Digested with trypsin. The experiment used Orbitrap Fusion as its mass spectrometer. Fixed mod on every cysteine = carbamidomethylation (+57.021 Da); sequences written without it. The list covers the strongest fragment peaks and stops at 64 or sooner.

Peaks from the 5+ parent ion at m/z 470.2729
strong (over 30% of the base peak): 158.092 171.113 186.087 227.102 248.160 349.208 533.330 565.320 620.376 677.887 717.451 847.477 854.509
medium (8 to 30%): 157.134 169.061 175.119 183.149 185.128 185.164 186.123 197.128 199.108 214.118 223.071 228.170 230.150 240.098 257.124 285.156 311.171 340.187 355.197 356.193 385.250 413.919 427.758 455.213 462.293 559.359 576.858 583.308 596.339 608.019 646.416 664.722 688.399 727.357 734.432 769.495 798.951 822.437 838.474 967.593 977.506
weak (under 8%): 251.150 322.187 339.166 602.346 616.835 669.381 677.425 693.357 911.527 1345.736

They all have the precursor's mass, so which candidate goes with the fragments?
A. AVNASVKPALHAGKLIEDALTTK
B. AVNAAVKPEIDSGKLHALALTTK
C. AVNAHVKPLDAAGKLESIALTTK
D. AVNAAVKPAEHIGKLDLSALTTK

AVNAAVKPEIDSGKLHALALTTK, candidate B.

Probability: 0.99
Ions assigned:
| m/z | ion |
|---|---|
| 157.134 | AL-CO internal |
| 158.092 | NA-CO internal |
| 171.113 | b2 |
| 185.128 | AL internal |
| 186.087 | NA internal |
| 186.123 | GK internal |
| 199.108 | PE-CO internal |
| 214.118 | VN internal |
| 227.102 | PE internal |
| 228.170 | VK internal |
| 230.150 | y2-H2O |
| 248.160 | y2 |
| 251.150 | LH internal |
| 257.124 | NAA internal |
| 285.156 | b3 |
| 322.187 | LHA internal |
| 339.166 | b4-NH3 |
| 340.187 | PEI internal |
| 349.208 | y3 |
| 355.197 | KPE internal |
| 356.193 | b4 |
| 413.919 | y12 3+ |
| 427.758 | y8 2+ |
| 455.213 | PEID internal |
| 462.293 | y4 |
| 533.330 | y5 |
| 565.320 | y16 3+ |
| 576.858 | y11 2+ |
| 608.019 | y17 3+ |
| 620.376 | y12 2+ |
| 646.416 | y6 |
| 664.722 | y19 3+ |
| 669.381 | y13-NH3 2+ |
| 677.887 | y13 2+ |
| 688.399 | y20 3+ |
| 717.451 | y7 |
| 734.432 | y14 2+ |
| 798.951 | y15 2+ |
| 838.474 | y16-H2O 2+ |
| 847.477 | y16 2+ |
| 854.509 | y8 |
| 911.527 | y17 2+ |
| 967.593 | y9 |